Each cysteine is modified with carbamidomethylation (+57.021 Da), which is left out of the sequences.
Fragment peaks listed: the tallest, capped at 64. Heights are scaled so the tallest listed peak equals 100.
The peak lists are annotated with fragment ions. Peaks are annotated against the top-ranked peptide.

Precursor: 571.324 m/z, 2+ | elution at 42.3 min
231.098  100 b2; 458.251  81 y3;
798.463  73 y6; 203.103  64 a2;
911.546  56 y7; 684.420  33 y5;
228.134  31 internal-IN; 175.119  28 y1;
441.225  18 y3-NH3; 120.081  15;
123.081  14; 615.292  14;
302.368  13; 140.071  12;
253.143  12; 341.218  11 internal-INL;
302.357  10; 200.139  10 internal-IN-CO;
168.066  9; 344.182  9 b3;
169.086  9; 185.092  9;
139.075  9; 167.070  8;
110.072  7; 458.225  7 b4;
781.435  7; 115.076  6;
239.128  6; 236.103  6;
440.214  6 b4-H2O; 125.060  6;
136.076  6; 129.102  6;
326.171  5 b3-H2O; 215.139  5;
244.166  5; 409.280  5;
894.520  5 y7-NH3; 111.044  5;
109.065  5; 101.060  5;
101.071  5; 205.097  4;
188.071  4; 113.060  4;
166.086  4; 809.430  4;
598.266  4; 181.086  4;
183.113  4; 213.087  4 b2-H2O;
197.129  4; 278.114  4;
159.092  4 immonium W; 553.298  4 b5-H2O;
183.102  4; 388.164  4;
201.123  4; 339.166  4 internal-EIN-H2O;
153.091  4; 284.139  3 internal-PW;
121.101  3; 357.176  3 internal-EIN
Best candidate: TEINLLPWR
Confidence in the match: 99%
Chemical formula: C53H84N14O14
Calculated monoisotopic mass: 1140.6291 Da
Explained intensity: 67%
Backbone bonds with an ion: 5 of 8
Measured neutral mass: 1140.633 Da

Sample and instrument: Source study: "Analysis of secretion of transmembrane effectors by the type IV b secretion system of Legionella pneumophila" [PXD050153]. The material is from Legionella pneumophila. Protein digestion was performed with trypsin. Spectra were acquired by HCD fragmentation; the instrument was Q Exactive.